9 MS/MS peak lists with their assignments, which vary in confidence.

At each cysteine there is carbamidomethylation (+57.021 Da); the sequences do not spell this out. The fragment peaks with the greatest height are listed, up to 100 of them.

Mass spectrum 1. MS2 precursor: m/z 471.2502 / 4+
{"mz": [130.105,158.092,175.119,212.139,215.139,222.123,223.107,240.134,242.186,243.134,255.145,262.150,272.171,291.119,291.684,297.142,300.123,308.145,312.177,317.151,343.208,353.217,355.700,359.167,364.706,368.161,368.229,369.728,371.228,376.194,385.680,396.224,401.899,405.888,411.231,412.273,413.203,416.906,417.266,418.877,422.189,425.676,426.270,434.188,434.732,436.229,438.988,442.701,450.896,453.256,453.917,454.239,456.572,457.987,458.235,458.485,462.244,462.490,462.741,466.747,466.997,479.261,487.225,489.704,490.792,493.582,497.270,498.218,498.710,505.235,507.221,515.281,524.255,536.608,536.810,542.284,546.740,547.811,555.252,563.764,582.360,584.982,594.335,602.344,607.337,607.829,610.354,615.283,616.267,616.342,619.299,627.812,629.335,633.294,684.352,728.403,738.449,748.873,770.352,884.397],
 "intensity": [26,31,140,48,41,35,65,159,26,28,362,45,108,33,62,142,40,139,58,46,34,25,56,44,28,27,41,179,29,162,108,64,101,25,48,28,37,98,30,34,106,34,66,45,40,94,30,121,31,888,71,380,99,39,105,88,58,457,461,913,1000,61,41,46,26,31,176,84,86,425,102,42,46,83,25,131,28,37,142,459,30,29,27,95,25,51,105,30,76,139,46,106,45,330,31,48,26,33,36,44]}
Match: EKKELKLENHQENSR
Posterior probability: 99%
Other contenders: -
Identified fragments:
158.092,y1-NH3
175.119,y1
215.139,internal EL-CO
240.134,b2-H2O
242.186,internal LK
243.134,internal EL
262.150,y2
308.145,y5-H2O 2+
317.151,y5 2+
353.217,internal KEL-H2O
359.167,y3-NH3
368.229,b3-H2O
369.728,b6-H2O 2+
371.228,internal KEL
376.194,y3
385.680,y6 2+
418.877,y10 3+
426.270,b7-H2O 2+
434.188,y7-NH3 2+
438.988,y14 4+
442.701,y7 2+
456.572,y11 3+
466.747,precursor-H2O 4+
466.997,precursor-NH3 4+
487.225,y4-H2O
490.792,b8-H2O 2+
497.270,b4-H2O
498.218,y8-H2O 2+
498.710,y8-NH3 2+
505.235,y4
507.221,y8 2+
515.281,b4
542.284,y13 3+
547.811,b9-H2O 2+
555.252,y9-NH3 2+
563.764,y9 2+
584.982,y14 3+
610.354,b5-H2O
615.283,y5-H2O
616.267,y5-NH3
616.342,b10-H2O 2+
619.299,y10-NH3 2+
627.812,y10 2+
633.294,y5
684.352,y11 2+
738.449,b6-H2O
748.873,y12 2+
770.352,y6
884.397,y7

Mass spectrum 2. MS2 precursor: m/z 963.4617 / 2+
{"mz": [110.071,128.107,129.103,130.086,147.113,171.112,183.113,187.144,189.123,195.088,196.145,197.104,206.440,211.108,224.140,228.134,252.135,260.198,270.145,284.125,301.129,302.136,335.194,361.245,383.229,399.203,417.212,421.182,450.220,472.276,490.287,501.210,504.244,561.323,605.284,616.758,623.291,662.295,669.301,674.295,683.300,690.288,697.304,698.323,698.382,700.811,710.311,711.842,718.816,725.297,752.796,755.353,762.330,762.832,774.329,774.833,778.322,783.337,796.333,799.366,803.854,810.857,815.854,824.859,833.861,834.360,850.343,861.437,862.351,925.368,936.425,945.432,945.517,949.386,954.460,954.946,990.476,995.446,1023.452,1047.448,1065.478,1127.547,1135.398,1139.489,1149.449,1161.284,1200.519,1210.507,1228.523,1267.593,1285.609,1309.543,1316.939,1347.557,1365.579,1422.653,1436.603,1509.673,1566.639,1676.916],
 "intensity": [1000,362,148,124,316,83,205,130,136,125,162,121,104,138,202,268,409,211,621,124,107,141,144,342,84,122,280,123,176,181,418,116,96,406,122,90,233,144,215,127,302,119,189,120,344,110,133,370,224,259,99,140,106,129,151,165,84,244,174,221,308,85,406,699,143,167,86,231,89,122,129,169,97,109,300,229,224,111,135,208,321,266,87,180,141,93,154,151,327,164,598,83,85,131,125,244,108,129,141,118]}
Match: (ac)-LNFSHGTHEYHAETIK
Posterior probability: 99%
Other contenders: -
Identified fragments:
110.071,imm(H)
128.107,a1
129.103,y1-H2O
130.086,y1-NH3
147.113,y1
195.088,internal HG
252.135,b2-H2O
260.198,y2
270.145,b2
284.125,internal AET-H2O
301.129,internal YH
302.136,internal AET
361.245,y3
399.203,b3-H2O
417.212,b3
472.276,y4-H2O
490.287,y4
501.210,internal EYHA
504.244,b4
561.323,y5
623.291,b5-H2O
674.295,b11-H2O 2+
683.300,b11 2+
698.323,b6
698.382,y6
710.311,b12-NH3 2+
711.842,y12 2+
718.816,b12 2+
755.353,y13 2+
774.329,b13-H2O 2+
774.833,b13-NH3 2+
783.337,b13 2+
799.366,b7
824.859,b14-H2O 2+
833.861,b14 2+
834.360,b14 2+ iso1
861.437,y7
936.425,b8
954.460,precursor-H2O 2+
954.946,precursor-NH3 2+
990.476,y8
1047.448,b9-H2O
1065.478,b9
1127.547,y9
1210.507,b10-H2O
1228.523,b10
1267.593,y11-H2O
1285.609,y11
1365.579,b11
1422.653,y12

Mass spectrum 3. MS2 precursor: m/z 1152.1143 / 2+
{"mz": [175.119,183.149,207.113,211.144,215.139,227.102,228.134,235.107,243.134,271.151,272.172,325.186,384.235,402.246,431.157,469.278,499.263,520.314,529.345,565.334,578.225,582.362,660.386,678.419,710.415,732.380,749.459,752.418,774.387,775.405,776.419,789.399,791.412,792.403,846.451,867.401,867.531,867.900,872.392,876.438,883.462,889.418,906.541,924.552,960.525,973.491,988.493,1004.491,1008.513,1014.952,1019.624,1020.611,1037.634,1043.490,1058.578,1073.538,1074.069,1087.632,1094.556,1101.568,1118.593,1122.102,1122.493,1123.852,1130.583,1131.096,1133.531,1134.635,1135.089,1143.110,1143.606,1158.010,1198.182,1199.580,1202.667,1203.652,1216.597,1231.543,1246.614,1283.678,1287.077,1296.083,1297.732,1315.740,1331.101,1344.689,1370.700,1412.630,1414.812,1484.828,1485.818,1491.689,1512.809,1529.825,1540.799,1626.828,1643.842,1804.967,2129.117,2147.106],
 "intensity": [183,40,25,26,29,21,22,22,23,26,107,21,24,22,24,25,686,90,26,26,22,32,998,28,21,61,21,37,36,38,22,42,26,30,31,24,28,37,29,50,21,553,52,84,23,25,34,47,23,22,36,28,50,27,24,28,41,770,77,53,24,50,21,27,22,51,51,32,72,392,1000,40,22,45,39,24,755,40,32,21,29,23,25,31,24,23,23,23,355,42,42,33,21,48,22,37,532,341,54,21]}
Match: RNLDFQDVLDKLADMGIAIR
Posterior probability: 99%
Other contenders: -
Identified fragments:
175.119,y1
228.134,internal NL
271.151,b2
384.235,b3
499.263,b4
529.345,y5
660.386,y6
774.387,b6
775.405,y7
846.451,y8
872.392,b7-NH3
889.418,b7
988.493,b8
1008.513,b18 2+
1074.069,y19 2+
1087.632,y10
1101.568,b9
1143.110,precursor-H2O 2+
1143.606,precursor-NH3 2+
1199.580,b10-NH3
1202.667,y11
1216.597,b10
1297.732,y12-H2O
1315.740,y12
1344.689,b11
1414.812,y13
1512.809,y14-NH3
1529.825,y14
1626.828,b14-NH3
1643.842,b14
1804.967,y16
2129.117,b19
2147.106,y19

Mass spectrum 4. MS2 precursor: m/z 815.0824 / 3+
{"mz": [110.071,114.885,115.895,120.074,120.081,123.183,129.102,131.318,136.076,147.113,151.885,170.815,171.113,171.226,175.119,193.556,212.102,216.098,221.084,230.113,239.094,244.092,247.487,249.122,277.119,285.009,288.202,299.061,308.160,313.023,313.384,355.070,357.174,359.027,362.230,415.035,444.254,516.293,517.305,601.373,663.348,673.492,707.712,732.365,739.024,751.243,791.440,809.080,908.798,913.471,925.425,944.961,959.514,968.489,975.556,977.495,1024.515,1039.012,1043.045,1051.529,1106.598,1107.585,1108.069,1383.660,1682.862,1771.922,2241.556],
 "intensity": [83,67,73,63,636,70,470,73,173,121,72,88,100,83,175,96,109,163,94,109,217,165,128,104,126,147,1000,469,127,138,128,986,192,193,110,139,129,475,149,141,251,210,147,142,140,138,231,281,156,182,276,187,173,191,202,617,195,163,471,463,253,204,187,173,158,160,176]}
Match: QTLFEDSFQQIMALKPYDLR
Posterior probability: 90%
Other contenders: -
Identified fragments:
120.081,imm(F)
136.076,imm(Y)
175.119,y1
212.102,b2-H2O
230.113,b2
288.202,y2
444.254,y7-NH3 2+
663.348,y5
791.440,y6
809.080,precursor-H2O 3+
968.489,y16-H2O 2+
975.556,y8
977.495,y16 2+
1106.598,y9

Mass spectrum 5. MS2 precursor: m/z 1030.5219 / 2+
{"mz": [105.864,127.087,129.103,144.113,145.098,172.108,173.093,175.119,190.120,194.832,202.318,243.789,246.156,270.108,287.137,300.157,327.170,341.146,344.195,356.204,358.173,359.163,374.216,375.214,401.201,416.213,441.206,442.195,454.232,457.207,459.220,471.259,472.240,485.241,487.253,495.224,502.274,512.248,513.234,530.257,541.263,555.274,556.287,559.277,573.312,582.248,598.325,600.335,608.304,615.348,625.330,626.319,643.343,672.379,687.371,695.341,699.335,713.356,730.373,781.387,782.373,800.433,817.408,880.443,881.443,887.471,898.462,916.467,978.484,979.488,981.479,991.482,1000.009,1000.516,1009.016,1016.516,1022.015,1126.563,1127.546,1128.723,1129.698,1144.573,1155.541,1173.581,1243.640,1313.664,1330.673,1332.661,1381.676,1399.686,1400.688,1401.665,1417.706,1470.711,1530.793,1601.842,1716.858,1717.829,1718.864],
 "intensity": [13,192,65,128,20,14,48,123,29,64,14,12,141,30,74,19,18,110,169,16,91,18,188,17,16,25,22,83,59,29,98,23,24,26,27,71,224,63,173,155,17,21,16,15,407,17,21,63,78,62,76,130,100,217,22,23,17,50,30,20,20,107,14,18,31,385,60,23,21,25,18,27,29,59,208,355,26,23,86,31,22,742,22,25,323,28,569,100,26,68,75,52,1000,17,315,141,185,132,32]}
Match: (carb)-TAKDALSSVQESQVAQQAR
Posterior probability: 60%
Other contenders: TAK(carb)DALSSVQESQVAQQAR 40%
Identified fragments under the best match:
175.119,y1
246.156,y2
300.157,internal DAL
327.170,b3-NH3
344.195,b3
356.204,y3-H2O
374.216,y3
441.206,b4-H2O
442.195,b4-NH3
459.220,b4
502.274,y4
512.248,b5-H2O
513.234,b5-NH3
530.257,b5
556.287,y5-NH3
573.312,y5
615.348,a6
625.330,b6-H2O
626.319,b6-NH3
643.343,b6
672.379,y6
713.356,b7-NH3
730.373,b7
800.433,y7
817.408,b8
887.471,y8
898.462,b9-H2O
916.467,b9
1016.516,y9
1022.015,precursor-NH3 2+
1126.563,y10-H2O
1127.546,y10-NH3
1144.573,y10
1173.581,b11
1243.640,y11
1330.673,y12
1399.686,y13-H2O
1400.688,y13-NH3
1417.706,y13
1470.711,b14-NH3
1530.793,y14
1601.842,y15
1716.858,y16

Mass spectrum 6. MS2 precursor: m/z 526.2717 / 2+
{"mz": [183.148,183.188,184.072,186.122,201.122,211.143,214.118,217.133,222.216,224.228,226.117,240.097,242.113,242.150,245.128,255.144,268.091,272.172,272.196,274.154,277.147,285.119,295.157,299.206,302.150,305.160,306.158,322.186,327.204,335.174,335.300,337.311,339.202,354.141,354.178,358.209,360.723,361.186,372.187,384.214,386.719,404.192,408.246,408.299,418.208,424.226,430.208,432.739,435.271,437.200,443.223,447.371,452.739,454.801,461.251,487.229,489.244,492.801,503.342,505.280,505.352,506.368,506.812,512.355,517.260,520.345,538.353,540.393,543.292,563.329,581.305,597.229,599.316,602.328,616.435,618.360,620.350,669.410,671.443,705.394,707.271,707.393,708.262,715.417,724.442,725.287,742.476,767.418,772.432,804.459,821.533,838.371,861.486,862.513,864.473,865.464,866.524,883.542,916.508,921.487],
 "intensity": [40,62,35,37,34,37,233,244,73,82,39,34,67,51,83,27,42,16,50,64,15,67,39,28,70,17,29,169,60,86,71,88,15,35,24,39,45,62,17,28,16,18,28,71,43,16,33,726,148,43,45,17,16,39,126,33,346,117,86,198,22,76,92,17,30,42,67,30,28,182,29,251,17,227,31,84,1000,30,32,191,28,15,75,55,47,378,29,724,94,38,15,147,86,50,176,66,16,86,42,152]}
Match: (carb)-SGPFGQIFR
Posterior probability: 50%
Other contenders: (carb)-SGPFGQLFR 50%
Identified fragments under the best match:
285.119,b3
302.150,internal GPF
305.160,y2-NH3
322.186,y2
384.214,y6 2+
424.226,y7-NH3 2+
430.208,internal PFGQ
432.739,y7 2+
435.271,y3
452.739,y8-NH3 2+
461.251,y8 2+
517.260,precursor-H2O 2+
543.292,internal PFGQI
563.329,y4
620.350,y5
767.418,y6
864.473,y7
921.487,y8

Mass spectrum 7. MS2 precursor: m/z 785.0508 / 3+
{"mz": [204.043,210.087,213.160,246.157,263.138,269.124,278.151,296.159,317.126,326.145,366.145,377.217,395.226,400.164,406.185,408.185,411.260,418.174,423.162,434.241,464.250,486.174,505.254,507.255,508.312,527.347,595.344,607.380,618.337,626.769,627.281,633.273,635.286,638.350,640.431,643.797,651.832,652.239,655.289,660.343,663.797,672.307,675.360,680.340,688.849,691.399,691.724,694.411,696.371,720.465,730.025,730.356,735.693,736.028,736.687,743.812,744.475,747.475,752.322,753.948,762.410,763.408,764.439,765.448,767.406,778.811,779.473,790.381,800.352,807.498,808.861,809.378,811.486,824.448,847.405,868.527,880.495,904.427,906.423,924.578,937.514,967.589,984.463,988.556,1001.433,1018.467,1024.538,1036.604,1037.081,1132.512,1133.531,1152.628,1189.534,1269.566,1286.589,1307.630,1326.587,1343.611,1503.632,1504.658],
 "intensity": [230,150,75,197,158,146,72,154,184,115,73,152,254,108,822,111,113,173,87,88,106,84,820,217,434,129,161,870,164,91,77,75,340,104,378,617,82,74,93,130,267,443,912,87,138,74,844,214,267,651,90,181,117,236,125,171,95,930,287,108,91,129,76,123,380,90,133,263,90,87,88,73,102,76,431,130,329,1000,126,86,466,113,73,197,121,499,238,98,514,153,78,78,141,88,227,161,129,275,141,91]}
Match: (carb)-SPPTVLVICGPGNNGGDGLVCAR
Posterior probability: 99%
Other contenders: -
Identified fragments:
210.087,b2-H2O
213.160,internal VL
246.157,y2
269.124,internal PGN
278.151,internal PPT-H2O
296.159,internal PPT
326.145,internal GPGN
395.226,internal PPTV
406.185,y3
408.185,b4-H2O
411.260,internal PTVL
505.254,y4
507.255,b5-H2O
508.312,internal PPTVL
607.380,internal PPTVLV
618.337,y5
635.286,y13-NH3 2+
638.350,b6
643.797,y13 2+
663.797,y14-NH3 2+
672.307,y14 2+
675.360,y6
743.812,y15-NH3 2+
752.322,y15 2+
790.381,y7
800.352,y16-NH3 2+
808.861,y16 2+
847.405,y8
904.427,y9
906.423,y18-NH3 2+
1018.467,y10
1132.512,y11
1189.534,y12
1269.566,y13-NH3
1286.589,y13
1326.587,y14-NH3
1343.611,y14
1503.632,y15

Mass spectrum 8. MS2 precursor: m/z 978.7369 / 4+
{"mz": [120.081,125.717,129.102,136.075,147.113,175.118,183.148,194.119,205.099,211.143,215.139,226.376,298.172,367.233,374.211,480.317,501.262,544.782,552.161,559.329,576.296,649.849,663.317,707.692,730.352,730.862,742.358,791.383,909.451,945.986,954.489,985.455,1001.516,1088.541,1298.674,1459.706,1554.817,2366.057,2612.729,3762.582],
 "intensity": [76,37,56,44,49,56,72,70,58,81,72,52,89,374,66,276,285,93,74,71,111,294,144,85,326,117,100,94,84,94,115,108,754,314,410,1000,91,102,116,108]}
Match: QTIAHQQQQLTNLQMAAVTMGFGDPLSPLQSMAAQR via the M+1 peak
Posterior probability: 15%
Other contenders: QTIAHQQQQLTN(deam)LQMAAVTMGFGDPLSPLQSMAAQR 10%; QTIAHQQQQLTNLQ(deam)MAAVTMGFGDPLSPLQSMAAQR 5%; QTIAHQ(deam)QQQLTNLQMAAVTMGFGDPLSPLQSMAAQR 5%
Identified fragments under the best match:
120.081,imm(F)
175.118,y1
183.148,internal PL-CO
205.099,internal GF
211.143,internal PL
215.139,internal TI
298.172,internal PLS
374.211,y3
501.262,y9 2+
544.782,y10 2+
576.296,y5
649.849,y12 2+
663.317,y6
791.383,y7
909.451,b16-NH3 2+
1001.516,y9
1088.541,y10
1298.674,y12

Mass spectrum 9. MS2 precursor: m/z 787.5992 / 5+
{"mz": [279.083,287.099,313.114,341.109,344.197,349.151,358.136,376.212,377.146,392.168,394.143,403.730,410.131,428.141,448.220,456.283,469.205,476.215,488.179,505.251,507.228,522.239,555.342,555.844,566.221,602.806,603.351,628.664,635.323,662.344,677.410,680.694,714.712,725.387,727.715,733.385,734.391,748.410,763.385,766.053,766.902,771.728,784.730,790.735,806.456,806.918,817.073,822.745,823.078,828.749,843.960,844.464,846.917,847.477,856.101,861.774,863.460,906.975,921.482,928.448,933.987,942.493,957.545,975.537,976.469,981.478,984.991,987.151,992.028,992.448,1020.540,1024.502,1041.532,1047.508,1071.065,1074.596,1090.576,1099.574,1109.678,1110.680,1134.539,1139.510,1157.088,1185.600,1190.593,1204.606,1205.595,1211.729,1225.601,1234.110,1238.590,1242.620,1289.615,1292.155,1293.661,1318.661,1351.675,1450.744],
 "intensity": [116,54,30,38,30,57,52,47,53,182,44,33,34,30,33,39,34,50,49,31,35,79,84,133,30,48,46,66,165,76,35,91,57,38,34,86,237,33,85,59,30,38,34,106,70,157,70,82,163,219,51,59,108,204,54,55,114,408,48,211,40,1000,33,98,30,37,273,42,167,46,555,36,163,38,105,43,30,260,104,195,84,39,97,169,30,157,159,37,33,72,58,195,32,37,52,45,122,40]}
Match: VIKDFMIQGGDFVNGDGTGVASIYRGPFADENFKLR
Posterior probability: 99%
Other contenders: -
Identified fragments:
287.099,internal NGD
358.136,internal QGGD
377.146,internal GGDF
394.143,internal DFM
403.730,y6 2+
456.283,b4
476.215,internal DFVN
507.228,internal DFMI
522.239,internal KDFM
602.806,b11 2+
603.351,b5
628.664,y16 3+
677.410,y5
680.694,y18 3+
725.387,y12 2+
733.385,y20 3+
734.391,b6
771.728,y21 3+
790.735,y22 3+
806.456,y6
806.918,y13 2+
828.749,y23 3+
847.477,b7
861.774,y24 3+
863.460,y14 2+
906.975,y15 2+
921.482,y7
933.987,y16-NH3 2+
942.493,y16 2+
975.537,b8
976.469,b19 2+
987.151,y28 3+
992.028,y17 2+
1020.540,y18 2+
1071.065,y19 2+
1090.576,y20-H2O 2+
1099.574,y20 2+
1157.088,y21 2+
1185.600,y22 2+
1204.606,b11
1234.110,b24-H2O 2+
1242.620,y23 2+
1292.155,y24 2+
1293.661,y11
1351.675,b12
1450.744,b13

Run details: The sample material stems from Homo sapiens. For digestion, trypsin was used. How were the ions fragmented? By HCD.